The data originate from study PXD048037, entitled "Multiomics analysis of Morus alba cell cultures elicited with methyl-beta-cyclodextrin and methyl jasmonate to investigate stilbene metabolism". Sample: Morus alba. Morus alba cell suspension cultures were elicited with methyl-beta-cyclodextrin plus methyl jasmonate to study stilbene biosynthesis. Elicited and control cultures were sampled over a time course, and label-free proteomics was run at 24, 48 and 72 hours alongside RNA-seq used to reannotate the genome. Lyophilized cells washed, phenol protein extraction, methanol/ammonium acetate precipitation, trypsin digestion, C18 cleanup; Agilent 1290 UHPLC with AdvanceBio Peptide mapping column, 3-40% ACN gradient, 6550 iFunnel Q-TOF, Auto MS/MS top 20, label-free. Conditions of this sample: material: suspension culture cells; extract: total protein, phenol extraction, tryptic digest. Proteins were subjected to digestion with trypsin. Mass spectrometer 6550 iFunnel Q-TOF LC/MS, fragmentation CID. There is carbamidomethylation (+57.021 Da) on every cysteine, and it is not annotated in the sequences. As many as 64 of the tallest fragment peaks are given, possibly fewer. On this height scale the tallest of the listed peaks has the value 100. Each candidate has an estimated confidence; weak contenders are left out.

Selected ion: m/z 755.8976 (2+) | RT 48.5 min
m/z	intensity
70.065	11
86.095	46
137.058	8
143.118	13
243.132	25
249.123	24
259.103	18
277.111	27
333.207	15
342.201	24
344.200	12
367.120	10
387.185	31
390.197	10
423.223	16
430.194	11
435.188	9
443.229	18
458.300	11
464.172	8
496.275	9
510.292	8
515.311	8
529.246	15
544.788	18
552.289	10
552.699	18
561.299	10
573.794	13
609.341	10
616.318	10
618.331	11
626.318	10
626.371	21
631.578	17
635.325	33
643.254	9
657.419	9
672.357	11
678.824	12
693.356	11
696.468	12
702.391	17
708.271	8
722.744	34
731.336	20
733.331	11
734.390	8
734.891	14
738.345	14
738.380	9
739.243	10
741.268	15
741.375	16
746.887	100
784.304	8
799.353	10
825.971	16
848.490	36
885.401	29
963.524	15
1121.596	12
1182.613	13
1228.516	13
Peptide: LEVK(+43.01)ISSSSNTFR (30%)
Measured neutral mass: 1509.781 Da
Explained peaks:
885.401 → y8
243.132 → b2
342.201 → b3
544.788 → b10 2+
626.318 → y11-NH3 2+
496.275 → b4-NH3
746.887 → precursor-H2O 2+
86.095 → imm(L/I)